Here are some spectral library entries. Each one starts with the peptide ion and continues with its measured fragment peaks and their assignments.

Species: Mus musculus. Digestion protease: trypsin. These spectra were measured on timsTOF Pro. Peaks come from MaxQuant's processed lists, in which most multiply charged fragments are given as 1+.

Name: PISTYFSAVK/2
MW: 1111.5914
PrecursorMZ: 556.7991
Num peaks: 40
268.166 9
280.161 10 b3-H2O
298.175 7 b3
317.213 8 y3
318.223 11
328.168 9
397.140 9
404.245 15 y4
421.240 8
430.187 6
450.146 8
481.205 7
492.200 9
523.287 10
541.228 6
541.899 9
551.318 30 y5
615.816 9
621.269 8
657.216 8
668.376 7
686.341 11
752.350 7
760.358 6
788.390 9
815.426 23 y7
854.398 6
856.273 23
867.508 7
900.274 11
902.456 100 y8
904.479 14
919.450 6
950.339 7
968.370 6
1012.357 8
1015.546 20 y9
1017.539 20
1026.547 7
1112.600 37 precursor
How sure: 90%
Not ruled out: PLSTYFSAVK, 5%